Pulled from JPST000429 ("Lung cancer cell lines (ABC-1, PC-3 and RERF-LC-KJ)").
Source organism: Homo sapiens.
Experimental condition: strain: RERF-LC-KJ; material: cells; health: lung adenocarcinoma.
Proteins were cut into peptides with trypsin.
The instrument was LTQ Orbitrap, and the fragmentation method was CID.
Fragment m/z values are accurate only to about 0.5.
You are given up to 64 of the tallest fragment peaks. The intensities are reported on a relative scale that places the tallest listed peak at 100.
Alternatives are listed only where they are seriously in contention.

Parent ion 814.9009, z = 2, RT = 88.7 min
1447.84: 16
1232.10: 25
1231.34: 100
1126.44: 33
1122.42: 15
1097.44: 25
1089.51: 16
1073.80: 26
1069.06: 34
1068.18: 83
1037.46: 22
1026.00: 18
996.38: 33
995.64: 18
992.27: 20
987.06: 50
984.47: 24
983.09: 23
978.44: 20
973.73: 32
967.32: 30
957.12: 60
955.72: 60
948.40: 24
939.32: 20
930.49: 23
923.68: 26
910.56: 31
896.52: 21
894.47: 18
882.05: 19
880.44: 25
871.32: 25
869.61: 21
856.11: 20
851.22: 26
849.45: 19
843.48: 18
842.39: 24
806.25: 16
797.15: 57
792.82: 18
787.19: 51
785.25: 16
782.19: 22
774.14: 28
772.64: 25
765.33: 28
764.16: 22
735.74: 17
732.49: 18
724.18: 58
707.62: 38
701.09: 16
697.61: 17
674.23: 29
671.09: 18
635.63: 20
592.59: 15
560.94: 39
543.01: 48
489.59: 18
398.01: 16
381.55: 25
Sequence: TIPGDTAWLLYDTY (85%)
PTMs: none | Theoretical neutral mass: 1627.7770 Da | Error: +6.3 ppm | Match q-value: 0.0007 | Source protein: Alanine--tRNA ligase, cytoplasmic (AARS1, P49588) | Residues: 405-418 | Precursor neutral mass: 1627.787 Da | Stretches of unproven order: T1-W8, D12-Y14
What each peak is:
y3: 398.01
y4: 560.94
y5: 674.23
y6: 787.19
b8: 842.39
b11: 1231.34